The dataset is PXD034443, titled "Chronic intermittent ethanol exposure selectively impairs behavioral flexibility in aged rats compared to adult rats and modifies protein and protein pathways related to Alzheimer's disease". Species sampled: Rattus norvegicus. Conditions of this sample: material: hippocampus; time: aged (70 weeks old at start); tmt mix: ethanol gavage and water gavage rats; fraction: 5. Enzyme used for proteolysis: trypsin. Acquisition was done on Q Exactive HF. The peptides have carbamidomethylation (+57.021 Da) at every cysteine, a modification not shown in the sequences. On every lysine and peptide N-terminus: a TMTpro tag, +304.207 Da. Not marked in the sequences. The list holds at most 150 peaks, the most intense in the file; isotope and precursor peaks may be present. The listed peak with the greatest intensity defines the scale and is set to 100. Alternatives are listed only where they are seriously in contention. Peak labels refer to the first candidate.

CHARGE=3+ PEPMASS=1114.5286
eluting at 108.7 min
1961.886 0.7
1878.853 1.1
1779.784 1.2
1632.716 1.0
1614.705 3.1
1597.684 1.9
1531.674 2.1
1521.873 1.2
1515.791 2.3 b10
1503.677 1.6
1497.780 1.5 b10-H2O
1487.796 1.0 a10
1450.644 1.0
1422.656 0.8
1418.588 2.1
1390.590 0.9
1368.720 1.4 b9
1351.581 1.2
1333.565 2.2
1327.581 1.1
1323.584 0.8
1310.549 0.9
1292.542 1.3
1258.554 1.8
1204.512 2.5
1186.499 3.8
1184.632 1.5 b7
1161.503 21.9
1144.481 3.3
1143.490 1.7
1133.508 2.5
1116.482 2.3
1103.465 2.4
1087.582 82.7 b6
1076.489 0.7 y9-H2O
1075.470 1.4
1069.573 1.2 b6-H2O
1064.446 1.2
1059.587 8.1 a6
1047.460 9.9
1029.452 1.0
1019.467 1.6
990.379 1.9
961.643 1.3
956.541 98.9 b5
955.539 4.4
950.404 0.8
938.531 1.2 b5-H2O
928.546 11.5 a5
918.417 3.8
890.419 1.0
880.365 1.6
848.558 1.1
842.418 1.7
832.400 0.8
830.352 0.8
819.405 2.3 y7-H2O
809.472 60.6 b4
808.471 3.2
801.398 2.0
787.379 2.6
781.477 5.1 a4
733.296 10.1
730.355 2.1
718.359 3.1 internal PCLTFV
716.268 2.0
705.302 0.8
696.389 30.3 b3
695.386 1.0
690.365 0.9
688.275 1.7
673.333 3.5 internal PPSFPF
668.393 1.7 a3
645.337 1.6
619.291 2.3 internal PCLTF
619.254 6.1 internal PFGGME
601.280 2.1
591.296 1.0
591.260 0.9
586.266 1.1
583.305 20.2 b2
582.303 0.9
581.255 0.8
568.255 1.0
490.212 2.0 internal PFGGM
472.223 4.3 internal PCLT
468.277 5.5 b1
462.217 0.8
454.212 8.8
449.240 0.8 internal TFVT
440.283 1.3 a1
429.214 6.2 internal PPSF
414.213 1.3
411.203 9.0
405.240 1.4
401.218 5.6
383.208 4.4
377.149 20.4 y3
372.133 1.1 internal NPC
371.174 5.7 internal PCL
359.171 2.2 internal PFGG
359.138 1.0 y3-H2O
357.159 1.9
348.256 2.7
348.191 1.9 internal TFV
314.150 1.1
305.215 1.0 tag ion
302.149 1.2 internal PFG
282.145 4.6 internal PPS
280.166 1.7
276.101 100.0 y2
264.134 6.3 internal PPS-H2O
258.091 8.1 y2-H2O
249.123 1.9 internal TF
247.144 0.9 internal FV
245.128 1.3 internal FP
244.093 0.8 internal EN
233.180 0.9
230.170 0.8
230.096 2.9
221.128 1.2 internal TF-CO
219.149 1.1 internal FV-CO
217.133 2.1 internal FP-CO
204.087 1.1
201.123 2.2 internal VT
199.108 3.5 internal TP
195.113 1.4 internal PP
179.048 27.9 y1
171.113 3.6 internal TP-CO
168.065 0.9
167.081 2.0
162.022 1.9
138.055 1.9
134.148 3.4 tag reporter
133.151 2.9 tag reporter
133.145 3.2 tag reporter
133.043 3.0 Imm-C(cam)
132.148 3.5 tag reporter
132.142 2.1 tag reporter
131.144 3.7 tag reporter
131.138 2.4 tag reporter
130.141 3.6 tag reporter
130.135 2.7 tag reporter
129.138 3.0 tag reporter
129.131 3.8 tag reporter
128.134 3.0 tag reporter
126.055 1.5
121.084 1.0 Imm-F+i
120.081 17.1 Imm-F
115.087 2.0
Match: YDLLFMPPSFPFGGMENPCLTFVTPC
Posterior probability: 0.90
PTMs: only the fixed ones | Theoretical neutral mass: 3340.5642 Da | Precursor error: -0.1 ppm | Matched intensity: 76% | Bonds covered: 12 of 25 | Organism: Rattus norvegicus | Precursor neutral mass: 3340.564 Da | Peptide ends: one end was not made by the enzyme | Order not shown by the fragments: P8-S9, P11-V23